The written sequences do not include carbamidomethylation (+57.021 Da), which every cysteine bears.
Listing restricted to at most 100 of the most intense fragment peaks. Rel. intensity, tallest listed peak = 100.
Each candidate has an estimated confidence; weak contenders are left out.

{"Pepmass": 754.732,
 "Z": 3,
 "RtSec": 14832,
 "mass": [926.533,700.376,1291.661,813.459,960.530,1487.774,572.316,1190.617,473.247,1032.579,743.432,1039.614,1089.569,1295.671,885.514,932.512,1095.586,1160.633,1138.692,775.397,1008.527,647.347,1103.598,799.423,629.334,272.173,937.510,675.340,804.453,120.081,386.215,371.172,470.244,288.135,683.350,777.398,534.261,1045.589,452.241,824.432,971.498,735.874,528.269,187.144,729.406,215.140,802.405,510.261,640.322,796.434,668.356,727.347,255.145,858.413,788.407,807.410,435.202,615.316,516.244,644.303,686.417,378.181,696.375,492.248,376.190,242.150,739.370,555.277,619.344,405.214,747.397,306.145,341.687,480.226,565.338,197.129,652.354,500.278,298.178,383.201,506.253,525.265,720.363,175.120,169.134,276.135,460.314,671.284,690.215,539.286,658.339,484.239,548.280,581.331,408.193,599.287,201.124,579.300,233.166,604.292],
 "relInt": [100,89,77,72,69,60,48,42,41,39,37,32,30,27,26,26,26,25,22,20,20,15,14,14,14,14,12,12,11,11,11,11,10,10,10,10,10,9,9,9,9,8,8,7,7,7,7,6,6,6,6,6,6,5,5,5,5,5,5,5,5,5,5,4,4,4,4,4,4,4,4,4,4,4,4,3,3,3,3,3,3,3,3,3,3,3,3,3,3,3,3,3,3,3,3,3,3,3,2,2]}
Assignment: GTFVELQPVTTEFLQVSNPR (prob. 99%)
Modifications: none
Formula: C102H160N26O32
Share of listed intensity explained: 53%
Backbone bonds with an ion: 16 of 19
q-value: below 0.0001
Peaks accounted for: 700.376 is y6, 1291.661 is y11, 813.459 is y7, 960.530 is y8, 1487.774 is y13, 572.316 is y5, 1190.617 is y10, 473.247 is y4, 1089.569 is y9, 775.397 is b7, 647.347 is b6, 799.423 is y14-H2O 2+, 629.334 is b6-H2O, 272.173 is y2, 675.340 is int(PVTTEF), 120.081 is imm F, 386.215 is y3, 288.135 is b3-H2O, 683.350 is y6-NH3, 534.261 is b5, 735.874 is y13-NH3 2+, 528.269 is int(PVTTE), 796.434 is y7-NH3, 255.145 is y2-NH3, 516.244 is b5-H2O, 376.190 is int(FVE), 242.150 is int(LQ), 619.344 is a6, 405.214 is b4, 306.145 is b3, 341.687 is y6-H2O 2+, 197.129 is int(PV), 298.178 is int(PVT), 175.120 is y1, 169.134 is int(PV-CO), 201.124 is int(VT)

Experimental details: Organisms in this study: Homo sapiens and Toxoplasma gondii RH. Sample conditions: strain: RH AP2XII-1 mAID / AP2XI-2 mAID; material: infected human foreskin fibroblast cells; genotype: AP2XII-1 and AP2XI-2 conditional double knockdown (auxin-inducible degron); treatment: indole-3-acetic acid (AP2 depletion); time: 48 h; medium: DMEM with 10% fetal bovine serum. The proteins had been digested by trypsin. Measurements were performed with Q Exactive HF as the instrument.